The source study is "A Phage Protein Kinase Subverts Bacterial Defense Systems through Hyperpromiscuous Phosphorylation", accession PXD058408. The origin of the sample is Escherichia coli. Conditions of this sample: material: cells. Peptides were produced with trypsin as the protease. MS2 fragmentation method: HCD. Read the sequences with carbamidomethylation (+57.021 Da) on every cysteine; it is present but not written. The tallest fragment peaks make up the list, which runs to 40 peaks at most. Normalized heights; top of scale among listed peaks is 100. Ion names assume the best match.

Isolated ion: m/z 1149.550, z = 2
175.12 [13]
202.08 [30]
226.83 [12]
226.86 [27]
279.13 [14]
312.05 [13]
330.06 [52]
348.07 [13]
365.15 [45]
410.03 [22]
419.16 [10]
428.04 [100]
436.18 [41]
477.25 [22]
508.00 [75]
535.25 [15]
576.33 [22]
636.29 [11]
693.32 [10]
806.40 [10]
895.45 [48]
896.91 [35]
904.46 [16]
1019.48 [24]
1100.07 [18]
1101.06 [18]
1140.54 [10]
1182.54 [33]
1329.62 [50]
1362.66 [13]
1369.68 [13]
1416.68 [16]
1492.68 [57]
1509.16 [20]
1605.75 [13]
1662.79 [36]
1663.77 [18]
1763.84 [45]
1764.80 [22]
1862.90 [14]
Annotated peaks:
m/z 202.08: b2
m/z 365.15: b3
m/z 419.16: b4-NH3
m/z 436.18: b4
m/z 477.25: y4
m/z 535.25: b5
m/z 636.29: b6
m/z 693.32: b7
m/z 806.40: b8
m/z 904.46: y8
m/z 1019.48: y9
m/z 1140.54: prec-H2O++
m/z 1182.54: y10
m/z 1329.62: y11
m/z 1492.68: y12
m/z 1605.75: y13
m/z 1662.79: y14
m/z 1763.84: y15
m/z 1862.90: y16
Matches:
1. SNYAVTGLYFYDNDVVQMAK (prob. 90%)
Elemental formula: C104H152N24O33S; From protein: Glucose-1-phosphate thymidylyltransferase 1 (rfbA, P37744); Organism: Escherichia coli; Residues the ladder does not order: S1-N2, N13-V16, Q17-K20